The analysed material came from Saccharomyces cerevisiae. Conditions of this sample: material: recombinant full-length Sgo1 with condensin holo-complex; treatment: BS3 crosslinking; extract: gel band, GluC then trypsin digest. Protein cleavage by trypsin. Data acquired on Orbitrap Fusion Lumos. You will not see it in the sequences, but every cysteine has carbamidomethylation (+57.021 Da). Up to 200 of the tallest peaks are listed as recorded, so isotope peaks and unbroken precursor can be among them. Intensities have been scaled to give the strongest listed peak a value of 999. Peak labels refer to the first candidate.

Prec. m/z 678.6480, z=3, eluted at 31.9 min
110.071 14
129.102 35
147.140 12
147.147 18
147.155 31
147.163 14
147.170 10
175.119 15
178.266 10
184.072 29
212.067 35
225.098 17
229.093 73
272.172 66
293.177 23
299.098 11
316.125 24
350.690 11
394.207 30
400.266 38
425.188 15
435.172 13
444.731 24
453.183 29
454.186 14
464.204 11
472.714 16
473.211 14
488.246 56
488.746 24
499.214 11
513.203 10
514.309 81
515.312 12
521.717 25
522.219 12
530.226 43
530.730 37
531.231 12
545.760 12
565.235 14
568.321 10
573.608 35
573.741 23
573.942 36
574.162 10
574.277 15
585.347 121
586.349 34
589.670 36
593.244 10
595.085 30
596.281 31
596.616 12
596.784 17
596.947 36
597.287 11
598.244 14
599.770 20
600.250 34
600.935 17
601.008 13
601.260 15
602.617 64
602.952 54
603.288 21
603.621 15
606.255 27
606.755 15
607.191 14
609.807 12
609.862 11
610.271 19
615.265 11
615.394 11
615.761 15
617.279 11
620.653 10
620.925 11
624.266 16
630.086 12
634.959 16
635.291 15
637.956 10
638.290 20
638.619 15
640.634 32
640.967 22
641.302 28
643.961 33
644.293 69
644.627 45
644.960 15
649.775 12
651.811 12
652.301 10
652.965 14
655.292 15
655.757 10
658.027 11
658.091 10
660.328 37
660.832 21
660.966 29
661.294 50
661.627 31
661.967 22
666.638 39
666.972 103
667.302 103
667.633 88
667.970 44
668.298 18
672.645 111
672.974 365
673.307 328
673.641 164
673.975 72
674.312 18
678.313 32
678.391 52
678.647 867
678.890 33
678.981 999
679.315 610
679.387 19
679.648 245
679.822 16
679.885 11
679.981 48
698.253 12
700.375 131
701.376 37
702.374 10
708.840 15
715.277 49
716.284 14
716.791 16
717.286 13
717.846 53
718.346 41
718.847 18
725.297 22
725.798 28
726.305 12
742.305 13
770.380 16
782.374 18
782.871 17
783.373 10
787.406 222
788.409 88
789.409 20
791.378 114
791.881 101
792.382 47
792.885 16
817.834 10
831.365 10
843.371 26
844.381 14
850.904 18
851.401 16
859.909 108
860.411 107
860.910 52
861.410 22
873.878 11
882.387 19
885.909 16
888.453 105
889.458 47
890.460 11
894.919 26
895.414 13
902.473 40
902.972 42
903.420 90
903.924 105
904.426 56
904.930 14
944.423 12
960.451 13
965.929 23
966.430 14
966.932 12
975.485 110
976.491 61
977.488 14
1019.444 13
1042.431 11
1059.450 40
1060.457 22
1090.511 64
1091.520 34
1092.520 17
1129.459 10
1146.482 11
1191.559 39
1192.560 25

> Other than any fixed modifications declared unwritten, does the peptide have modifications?
No, none.

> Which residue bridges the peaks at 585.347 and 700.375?
The interval measures 115.028 and matches aspartate (D), residue mass 115.027.

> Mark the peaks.
175.119 is y1 +R, 272.172 is y2 +P, 400.266 is y3 +K, 514.309 is y4 +N, 585.347 is y5 +A, 293.177 is y5++, 700.375 is y6 +D, 350.690 is y6++, 787.406 is y7 +S, 394.207 is y7++, 888.453 is y8 +T, 444.731 is y8++, 975.485 is y9 +S, 488.246 is y9++, 1090.511 is y10 +D, 545.760 is y10++, 1191.559 is y11 +T, 596.281 is y11++, 660.328 is y12++ +K, 717.846 is y13++ +D, 791.378 is y14++ +F, 859.909 is y15++ +H, 573.608 is y15+++, 903.420 is y16++ +S, 602.617 is y16+++, 960.451 is y17++ +N, 640.634 is y17+++, 229.093 is b2 +NN, 316.125 is b3 +S, 453.183 is b4 +H, 600.250 is b5 +F, 715.277 is b6 +D, 843.371 is b7 +K, 944.423 is b8 +T, 472.714 is b8++, 1059.450 is b9 +D, 530.226 is b9++, 1146.482 is b10 +S, 573.741 is b10++, 624.266 is b11++ +T, 725.297 is b13++ +SD, 817.834 is b15++ +AN, 568.321 is y5-NH3, 770.380 is y7-NH3, 651.811 is y12-NH3++, 708.840 is y13-H2O++, 782.374 is y14-H2O++, 850.904 is y15-H2O++, 894.919 is y16-NH3++, 212.067 is b2-NH3, 299.098 is b3-NH3, 435.172 is b4-H2O, 698.253 is b6-NH3, 464.204 is b8-NH3++, 1042.431 is b9-NH3, 521.717 is b9-NH3++, 1129.459 is b10-NH3, 565.235 is b10-NH3++, 615.265 is b11-H2O++, 615.761 is b11-NH3++, 716.791 is b13-NH3++, 425.188 is a4, 672.645 is precursor-H2O+++, 672.974 is precursor-NH3+++, 678.647 is precursor+++, 225.098 is int(SH), 110.071 is imm(H), 454.186 is b4 13C, 473.211 is b8++ 13C, 488.746 is y9++ 13C, 515.312 is y4 13C, 522.219 is b9-NH3++ 13C, 530.730 is b9++ 13C, 531.231 is b9++ 13C2, 573.942 is y15+++ 13C, 574.277 is y15+++ 13C2, 586.349 is y5 13C, 596.784 is y11++ 13C, 597.287 is y11++ 13C2, 602.952 is y16+++ 13C, 603.288 is y16+++ 13C2, 603.621 is y16+++ 13C3, 640.967 is y17+++ 13C, 641.302 is y17+++ 13C2, 660.832 is y12++ 13C, 673.307 is precursor-NH3+++ 13C, 673.641 is precursor-NH3+++ 13C2, 673.975 is precursor-NH3+++ 13C3, 678.981 is precursor+++ 13C, 679.315 is precursor+++ 13C2, 679.648 is precursor+++ 13C3, 701.376 is y6 13C, 702.374 is y6 13C2, 716.284 is b6 13C, 717.286 is b13-NH3++ 13C, 718.346 is y13++ 13C, 718.847 is y13++ 13C2, 725.798 is b13++ 13C, 726.305 is b13++ 13C2, 782.871 is y14-H2O++ 13C, 783.373 is y14-H2O++ 13C2, 788.409 is y7 13C, 789.409 is y7 13C2, 791.881 is y14++ 13C, 792.382 is y14++ 13C2, 792.885 is y14++ 13C3, 844.381 is b7 13C, 851.401 is y15-H2O++ 13C, 860.411 is y15++ 13C, 860.910 is y15++ 13C2, 861.410 is y15++ 13C3, 889.458 is y8 13C, 890.460 is y8 13C2, 895.414 is y16-NH3++ 13C, 903.924 is y16++ 13C, 904.426 is y16++ 13C2, 904.930 is y16++ 13C3, 976.491 is y9 13C, 977.488 is y9 13C2, 1060.457 is b9 13C, 1091.520 is y10 13C, 1092.520 is y10 13C2, 1192.560 is y11 13C

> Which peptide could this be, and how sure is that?
NNSHFDKTDSTSDANKPR
Reliability: 99%